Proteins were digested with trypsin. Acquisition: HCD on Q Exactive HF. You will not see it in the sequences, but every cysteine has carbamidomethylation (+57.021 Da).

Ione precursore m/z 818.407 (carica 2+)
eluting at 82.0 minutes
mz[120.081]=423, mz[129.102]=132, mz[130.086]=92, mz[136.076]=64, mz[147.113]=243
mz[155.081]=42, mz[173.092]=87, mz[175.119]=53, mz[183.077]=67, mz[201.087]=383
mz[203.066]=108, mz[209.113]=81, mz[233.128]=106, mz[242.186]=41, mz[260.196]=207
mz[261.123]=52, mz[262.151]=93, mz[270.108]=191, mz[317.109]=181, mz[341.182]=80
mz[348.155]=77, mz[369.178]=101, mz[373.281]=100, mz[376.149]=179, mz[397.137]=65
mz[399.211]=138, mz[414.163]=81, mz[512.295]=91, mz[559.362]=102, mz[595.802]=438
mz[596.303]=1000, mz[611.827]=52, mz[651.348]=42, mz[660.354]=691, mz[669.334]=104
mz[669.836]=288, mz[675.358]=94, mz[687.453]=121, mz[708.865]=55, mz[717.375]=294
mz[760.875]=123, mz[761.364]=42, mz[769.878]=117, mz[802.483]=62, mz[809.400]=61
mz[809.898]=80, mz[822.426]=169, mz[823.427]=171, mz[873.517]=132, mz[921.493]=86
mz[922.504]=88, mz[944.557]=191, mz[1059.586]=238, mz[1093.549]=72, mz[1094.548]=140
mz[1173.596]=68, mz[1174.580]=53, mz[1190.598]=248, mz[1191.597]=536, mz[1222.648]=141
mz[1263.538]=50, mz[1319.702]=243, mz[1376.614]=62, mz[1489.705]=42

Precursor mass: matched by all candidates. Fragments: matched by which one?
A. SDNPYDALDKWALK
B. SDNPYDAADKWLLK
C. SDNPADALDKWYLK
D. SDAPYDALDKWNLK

Which one? B, SDNPYDAADKWLLK.

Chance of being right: 99%
What each peak is: 147.113 -> y1 | 260.196 -> y2 | 373.281 -> y3 | 559.362 -> y4 | 687.453 -> y5 | 802.483 -> y6 | 873.517 -> y7 | 944.557 -> y8 | 1059.586 -> y9 | 1222.648 -> y10 | 611.827 -> y10^2+ | 1319.702 -> y11 | 660.354 -> y11^2+ | 717.375 -> y12^2+ | 203.066 -> b2 | 317.109 -> b3 | 414.163 -> b4 | 1263.538 -> b11 | 1376.614 -> b12 | 1489.705 -> b13 | 129.102 -> y1-H2O | 130.086 -> y1-NH3 | 242.186 -> y2-H2O | 651.348 -> y11-H2O^2+ | 708.865 -> y12-NH3^2+ | 397.137 -> b4-NH3 | 809.400 -> precursor-H2O^2+ | 809.898 -> precursor-NH3^2+ | 376.149 -> internal PYD | 136.076 -> immonium Y